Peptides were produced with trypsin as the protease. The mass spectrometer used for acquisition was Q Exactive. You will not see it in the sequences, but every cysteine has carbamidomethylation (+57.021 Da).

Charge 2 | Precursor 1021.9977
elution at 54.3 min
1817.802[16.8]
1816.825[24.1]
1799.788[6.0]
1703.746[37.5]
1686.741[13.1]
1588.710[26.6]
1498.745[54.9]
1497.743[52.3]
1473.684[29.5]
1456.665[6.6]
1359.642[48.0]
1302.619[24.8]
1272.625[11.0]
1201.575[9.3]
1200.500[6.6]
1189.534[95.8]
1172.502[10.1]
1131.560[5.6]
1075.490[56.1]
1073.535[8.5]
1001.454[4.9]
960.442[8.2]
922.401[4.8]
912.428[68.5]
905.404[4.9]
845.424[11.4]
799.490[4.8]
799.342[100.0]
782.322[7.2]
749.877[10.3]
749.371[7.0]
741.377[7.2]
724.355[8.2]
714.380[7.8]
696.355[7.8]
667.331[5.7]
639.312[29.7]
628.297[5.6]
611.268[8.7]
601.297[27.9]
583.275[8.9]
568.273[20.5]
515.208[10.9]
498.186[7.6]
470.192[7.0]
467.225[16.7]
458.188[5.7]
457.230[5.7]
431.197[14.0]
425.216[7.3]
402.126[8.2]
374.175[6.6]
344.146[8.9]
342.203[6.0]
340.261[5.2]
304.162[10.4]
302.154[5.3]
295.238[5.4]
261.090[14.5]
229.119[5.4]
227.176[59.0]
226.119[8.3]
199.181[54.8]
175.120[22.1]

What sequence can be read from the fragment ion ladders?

With m/z 1021.9977 and charge 2+, the precursor has a neutral mass of 2041.981 Da.

Reading the y ions from the C-terminus, with water plus a proton (19.018) as the start:
y1 175.120: +156.102 = R
y2 304.162: +129.042 = E
y3 467.225: +163.063 = Y
y4 568.273: +101.048 = T
y5 639.312: +71.039 = A
y6 799.342: +160.030 = C(+57.02)
y7 912.428: +113.086 = L/I
y8 1075.490: +163.062 = Y
y9 1189.534: +114.044 = N
y10 1302.619: +113.085 = L/I
y11 1359.642: +57.023 = G
y12 1473.684: +114.042 = N
y13 1588.710: +115.026 = D
y14 1703.746: +115.036 = D
y15 1816.825: +113.079 = L/I
From the last y ion up to MH+: 226.16 = perhaps L/I + L/I

b series (read from the N-terminus; start 1.007, a proton):
b2 227.176: +226.169 = perhaps L/I + L/I
b3 340.261: +113.085 = L/I
b? 741.377: +401.116 = an unresolved gap
b? 1131.560: +390.183 = an unresolved gap

That gives [226.169 Da]LDDNGLNYLCATYER; these steps do not settle the rest. Mass does not tell L from I, so L stands for either.

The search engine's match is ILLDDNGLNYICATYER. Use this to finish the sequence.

IL accounts for the 226.169 gap (calc. 226.168).
The peptide's calculated mass is 2041.978 Da.

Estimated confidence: 99%
Fragment annotation: 799.342: y6; 1189.534: y9; 912.428: y7; 227.176: b2; 1075.490: y8; 199.181: a2; 1359.642: y11; 1703.746: y14; 639.312: y5; 1473.684: y12; 1588.710: y13; 1302.619: y10; 1816.825: y15; 175.120: y1; 568.273: y4; 467.225: y3; 304.162: y2; 1172.502: y9-NH3; 344.146: internal LDD; 402.126: internal DDNG; 724.355: b7-NH3; 782.322: y6-NH3; 741.377: b7; 1456.665: y12-NH3; 342.203: internal LLD; 1799.788: y15-NH3; 458.188: internal LDDN; 667.331: b6-NH3; 457.230: internal LLDD; 1131.560: b10; 229.119: internal LD; 340.261: b3